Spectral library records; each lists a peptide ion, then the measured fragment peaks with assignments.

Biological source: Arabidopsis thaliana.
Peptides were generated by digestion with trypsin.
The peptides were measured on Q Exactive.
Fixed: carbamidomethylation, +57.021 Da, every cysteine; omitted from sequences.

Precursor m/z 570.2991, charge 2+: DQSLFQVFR
```
120.082(59) <immonium F>
129.066(9)
129.103(30)
130.087(7)
133.062(46)
136.076(32)
147.114(16)
158.093(7) <y1-NH3>
159.092(9)
169.134(7)
173.129(9) <int SL-CO>
175.120(35) <y1>
183.113(6) <int SL-H2O>
183.150(7)
185.166(12)
197.129(9)
199.072(6)
199.109(23)
199.181(6)
201.124(12) <int SL>
209.058(10)
212.104(6)
215.140(8)
216.098(8) <a2>
226.083(9) <b2-H2O>
227.067(18) <b2-NH3>
227.104(18)
233.166(9)
244.094(38) <b2>
244.166(5)
261.157(7)
268.144(8)
272.174(11)
276.135(9) <int FQ>
294.154(6)
296.088(12)
305.161(5) <y2-NH3>
310.213(5)
313.115(30) <b3-H2O>
322.189(13) <y2>
331.126(13) <b3>
355.163(12)
375.204(6) <int FQV>
421.257(14) <y3>
467.300(7)
471.293(6)
484.327(33)
549.316(27) <y4>
597.407(11)
693.372(9)
696.387(74) <y5>
715.401(7)
716.408(8)
725.374(9)
730.406(7)
783.491(16)
786.447(11)
792.439(5) <y6-NH3>
809.472(32) <y6>
843.464(8)
894.520(6)
896.504(100) <y7>
911.552(21)
1040.583(9)
```
Certainty: 0.99

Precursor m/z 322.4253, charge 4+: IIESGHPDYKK
```
120.082(12)
126.056(8)
129.103(100) <y1-H2O>
130.087(38) <y1-NH3>
136.076(38) <immonium Y>
143.118(10)
147.113(50) <y1>
149.024(3)
167.094(14)
171.077(9)
171.150(4)
175.120(12)
178.061(8)
183.113(24)
195.089(23)
199.072(4)
199.182(39) <a2>
201.125(11)
211.126(7) <y3-NH3²⁺>
213.088(20)
215.139(17)
219.640(32) <y3²⁺>
221.130(3)
226.155(7)
232.141(3)
243.135(3)
244.166(37)
251.151(3)
257.198(4) <y2-H2O>
258.156(7)
264.111(11) <int SGH-H2O>
275.209(17) <y2>
282.121(21) <int SGH>
292.167(21)
310.178(14)
315.204(25)
325.679(10) <y5²⁺>
350.145(3) <int HPD>
365.158(41)
376.148(17)
383.168(10)
393.152(23)
394.209(6) <y6²⁺>
411.163(13) <int ESGH>
414.273(13)
418.206(14)
422.721(6) <y7²⁺>
438.273(19) <y3>
466.237(13) <y8²⁺>
494.201(12)
504.247(16) <int PDYK>
521.752(9) <y9-H2O²⁺>
522.257(13)
530.757(3) <y9²⁺>
531.288(20)
532.300(8)
553.301(10) <y4>
605.234(26)
623.243(12)
632.342(4) <y5-H2O>
650.354(55) <y5>
736.324(3)
740.303(6)
785.354(3)
```
Certainty: 0.99

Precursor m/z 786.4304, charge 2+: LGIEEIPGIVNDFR
```
120.082(6) <immonium F>
129.103(2)
136.077(4)
143.119(4) <a2>
147.114(1)
171.114(7) <b2>
175.120(5) <y1>
183.114(3)
183.151(3) <int IP-CO>
185.166(2)
187.146(4)
197.130(1)
201.125(1)
211.146(1) <int IP>
215.141(5) <int IE-CO>
239.177(1)
241.083(1) <int EE-H2O>
243.135(4) <int IE>
254.152(1)
259.095(7) <int EE>
284.198(4) <b3>
300.155(5) <int GIE>
322.188(19) <y2>
350.208(4)
354.168(4) <int IEE-H2O>
367.237(3) <int PGIV>
368.218(1)
372.179(9) <int IEE>
385.245(3) <a4>
395.231(4) <b4-H2O>
401.206(1)
409.101(3)
411.189(2)
413.242(4) <b4>
415.730(2)
429.200(10) <int GIEE>
440.244(1)
459.245(3) <y8²⁺>
479.254(1)
496.277(1)
497.261(2)
514.290(6) <a5>
524.274(4) <b5-H2O>
542.286(12) <b5>
551.261(1) <y4>
596.308(1) <int PGIVND>
610.351(3)
612.812(1)
627.374(3) <a6>
650.330(4) <y5>
655.370(2) <b6>
733.404(2)
820.432(4) <y7>
830.453(4)
899.477(1) <y8-H2O>
900.458(5) <y8-NH3>
917.489(100) <y8>
976.476(1)
1030.575(8) <y9>
1047.537(2)
1069.579(5)
1159.619(6) <y10>
1288.658(5) <y11>
```
Certainty: 0.99